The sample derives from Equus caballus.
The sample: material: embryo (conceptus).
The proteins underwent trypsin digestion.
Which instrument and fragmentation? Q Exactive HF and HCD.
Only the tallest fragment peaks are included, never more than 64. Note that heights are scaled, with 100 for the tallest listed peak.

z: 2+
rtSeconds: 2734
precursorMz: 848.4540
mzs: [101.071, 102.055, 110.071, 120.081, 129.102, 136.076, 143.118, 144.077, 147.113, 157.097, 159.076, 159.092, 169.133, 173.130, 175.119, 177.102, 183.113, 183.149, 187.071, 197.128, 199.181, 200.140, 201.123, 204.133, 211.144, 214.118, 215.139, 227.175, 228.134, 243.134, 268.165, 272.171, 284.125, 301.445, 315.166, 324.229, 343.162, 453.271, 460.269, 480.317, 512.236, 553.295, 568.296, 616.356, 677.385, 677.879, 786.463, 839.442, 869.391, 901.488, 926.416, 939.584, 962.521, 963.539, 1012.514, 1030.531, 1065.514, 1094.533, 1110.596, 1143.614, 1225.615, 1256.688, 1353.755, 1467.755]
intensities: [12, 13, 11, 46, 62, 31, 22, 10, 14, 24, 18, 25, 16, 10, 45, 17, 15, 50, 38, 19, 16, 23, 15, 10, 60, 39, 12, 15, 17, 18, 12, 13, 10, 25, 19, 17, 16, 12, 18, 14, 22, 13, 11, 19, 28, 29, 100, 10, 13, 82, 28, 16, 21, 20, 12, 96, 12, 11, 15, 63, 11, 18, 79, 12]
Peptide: GVGEPLLEN(+0.98)GLGVWVR 99%
Modified residues: deamidation on N9
Elemental formula: C77H122N20O23
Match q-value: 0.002
Organism: Equus caballus
Observed mass: 1694.893 Da
Peak assignments:
102.055,imm. E
129.102,a(2)+
157.097,b(2)+
159.076,int GE-CO
159.092,imm. W
175.119,y(1)+
183.149,int PL-CO
187.071,int GE
199.181,int LL-CO
211.144,int PL
214.118,b(3)+
215.139,int LE-CO
227.175,int LL
228.134,int GLG
243.134,int LE
284.125,int GEP
315.166,a(4)+
324.229,int PLL
343.162,b(4)+
453.271,int EPLL
460.269,y(3)+
553.295,b(6)+
568.296,int PLLEN(+0.98)
616.356,y(5)+
677.385,y(12)++
786.463,y(7)+
839.442,precursor-H2O++
901.488,y(8)+
1012.514,y(9)-H2O+
1030.531,y(9)+
1143.614,y(10)+
1256.688,y(11)+
1353.755,y(12)+